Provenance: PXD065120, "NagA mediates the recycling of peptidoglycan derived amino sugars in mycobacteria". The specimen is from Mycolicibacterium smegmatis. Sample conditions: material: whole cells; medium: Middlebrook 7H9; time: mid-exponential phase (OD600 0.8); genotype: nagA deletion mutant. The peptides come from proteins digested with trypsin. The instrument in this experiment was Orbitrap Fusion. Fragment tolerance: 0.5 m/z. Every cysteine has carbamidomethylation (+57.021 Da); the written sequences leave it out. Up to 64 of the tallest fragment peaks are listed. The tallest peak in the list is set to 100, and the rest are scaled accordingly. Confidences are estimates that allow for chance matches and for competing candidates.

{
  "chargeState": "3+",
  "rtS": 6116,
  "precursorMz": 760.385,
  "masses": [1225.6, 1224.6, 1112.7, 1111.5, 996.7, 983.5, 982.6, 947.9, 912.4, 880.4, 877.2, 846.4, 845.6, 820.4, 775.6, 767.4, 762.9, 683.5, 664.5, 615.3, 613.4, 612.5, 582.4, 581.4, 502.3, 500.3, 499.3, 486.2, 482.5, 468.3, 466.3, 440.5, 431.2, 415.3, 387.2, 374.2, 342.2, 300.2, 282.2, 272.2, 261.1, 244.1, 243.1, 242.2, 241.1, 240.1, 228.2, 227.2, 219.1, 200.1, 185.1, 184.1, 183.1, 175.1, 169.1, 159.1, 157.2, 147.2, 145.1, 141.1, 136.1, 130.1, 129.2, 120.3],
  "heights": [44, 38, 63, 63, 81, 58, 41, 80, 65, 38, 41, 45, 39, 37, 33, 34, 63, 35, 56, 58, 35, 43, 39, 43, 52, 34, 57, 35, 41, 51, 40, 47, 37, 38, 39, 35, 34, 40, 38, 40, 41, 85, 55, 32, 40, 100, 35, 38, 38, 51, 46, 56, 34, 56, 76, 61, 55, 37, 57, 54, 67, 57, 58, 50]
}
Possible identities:
* GSGSPAALDWLIEHTELAAGQR: secure, 99%
Modified residues: none | Elemental formula: C99H155N29O33 | Calculated mass: 2278.1342 Da | Explained intensity: 19% | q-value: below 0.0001
Annotated peaks:
* 1111.5 = y10
* 159.1 = W immonium
* 615.3 = y6
* 145.1 = b2
* 175.1 = y1
* 157.2 = y1-H2O
* 502.3 = y5
* 982.6 = y9
* 845.6 = y8
* 1224.6 = y11
* 431.2 = y4
* 342.2 = y3-H2O